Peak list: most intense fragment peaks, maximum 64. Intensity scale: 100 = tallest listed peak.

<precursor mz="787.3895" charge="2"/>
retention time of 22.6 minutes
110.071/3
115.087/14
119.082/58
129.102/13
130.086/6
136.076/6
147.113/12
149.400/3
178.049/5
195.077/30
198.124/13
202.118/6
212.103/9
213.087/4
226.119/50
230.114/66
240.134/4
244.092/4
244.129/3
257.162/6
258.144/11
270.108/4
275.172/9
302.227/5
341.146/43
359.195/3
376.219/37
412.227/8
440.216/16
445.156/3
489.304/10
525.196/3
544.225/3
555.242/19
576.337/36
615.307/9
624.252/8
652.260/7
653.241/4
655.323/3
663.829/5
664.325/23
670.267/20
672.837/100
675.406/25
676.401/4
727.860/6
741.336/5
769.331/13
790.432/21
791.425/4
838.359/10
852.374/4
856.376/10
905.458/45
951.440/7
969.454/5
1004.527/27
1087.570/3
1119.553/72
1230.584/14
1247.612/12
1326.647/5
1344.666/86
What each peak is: 147.113 is y1 +K, 275.172 is y2 +Q, 376.219 is y3 +T, 489.304 is y4 +I, 576.337 is y5 +S, 675.406 is y6 +V, 790.432 is y7 +D, 905.458 is y8 +D, 1004.527 is y9 +V, 1119.553 is y10 +D, 1247.612 is y11 +Q, 1344.666 is y12 +P, 672.837 is y12^2+, 230.114 is b2 +TQ, 129.102 is y1-H2O, 130.086 is y1-NH3, 257.162 is y2-H2O, 258.144 is y2-NH3, 359.195 is y3-NH3, 1230.584 is y11-NH3, 615.307 is y11-H2O^2+, 1326.647 is y12-H2O, 663.829 is y12-H2O^2+, 664.325 is y12-NH3^2+, 727.860 is y13-H2O^2+, 212.103 is b2-H2O, 213.087 is b2-NH3, 202.118 is a2, 198.124 is int(QP-CO), 226.119 is int(QP), 244.092 is int(QD), 341.146 is int(PQD), 440.216 is int(PQDV), 445.156 is int(DVDD), 555.242 is int(PQDVD), 670.267 is int(PQDVDD)
Top candidate: TQPQDVDDVSITQK
Conf.: very strong
Monoisotopic mass: 1572.7631 Da
Precursor mass error: +0.8 ppm
Explained intensity: 78%
Backbone bonds with an ion: 12 of 13
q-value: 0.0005
Precursor neutral mass: 1572.764 Da
Termini: one end was not made by the enzyme

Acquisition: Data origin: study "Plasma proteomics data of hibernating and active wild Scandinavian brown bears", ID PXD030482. The biological material was derived from Ursus arctos arctos. Plasma proteomics of wild subadult Scandinavian brown bears sampled during hibernation (winter) and in the active state (summer). Paired winter and summer samples from the same bears allow identification of proteins linked to hibernation physiology. Recorded for this sample: material: blood plasma (EDTA); extract: 50K MWCO filter permeate. Protease: trypsin. Instrument used: Q Exactive HF. Fragmentation used: HCD.